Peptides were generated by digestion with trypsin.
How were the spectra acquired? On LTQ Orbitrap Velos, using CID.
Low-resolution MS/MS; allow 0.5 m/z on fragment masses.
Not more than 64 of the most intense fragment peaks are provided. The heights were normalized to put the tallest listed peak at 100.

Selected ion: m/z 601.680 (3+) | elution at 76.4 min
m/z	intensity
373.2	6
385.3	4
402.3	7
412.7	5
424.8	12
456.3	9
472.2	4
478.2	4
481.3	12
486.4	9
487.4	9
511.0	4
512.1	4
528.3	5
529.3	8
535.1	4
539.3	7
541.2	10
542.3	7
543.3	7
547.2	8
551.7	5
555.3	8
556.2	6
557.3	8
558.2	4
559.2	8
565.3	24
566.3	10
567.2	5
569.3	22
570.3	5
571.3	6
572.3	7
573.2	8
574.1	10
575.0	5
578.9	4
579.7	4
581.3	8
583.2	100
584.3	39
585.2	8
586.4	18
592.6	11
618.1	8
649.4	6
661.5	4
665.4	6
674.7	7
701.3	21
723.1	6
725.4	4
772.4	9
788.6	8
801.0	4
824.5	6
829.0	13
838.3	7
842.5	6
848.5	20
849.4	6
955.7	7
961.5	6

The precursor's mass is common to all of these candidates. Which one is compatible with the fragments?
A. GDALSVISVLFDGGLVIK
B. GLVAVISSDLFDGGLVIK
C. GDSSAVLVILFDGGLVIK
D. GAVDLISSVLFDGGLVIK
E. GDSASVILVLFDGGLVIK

Select D (GAVDLISSVLFDGGLVIK). Looking at matched b and y ions, we get 12 for A, 10 for B, 11 for C, 17 for D and 11 for E.

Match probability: 0.99
Identified fragments: y8^2 = 424.8, b5 = 456.3, y9^2 = 481.3, y5 = 529.3, b6 = 569.3, b6+i = 570.3, y11^2 = 574.1, y6 = 586.4, y7 = 701.3, b8-18 = 725.4, b16^2 = 772.4, y15^2 = 788.6, b17^2 or y16-18^2 = 829.0, b9 = 842.5, y8 = 848.5, y8+i = 849.4, b10 = 955.7, y9 = 961.5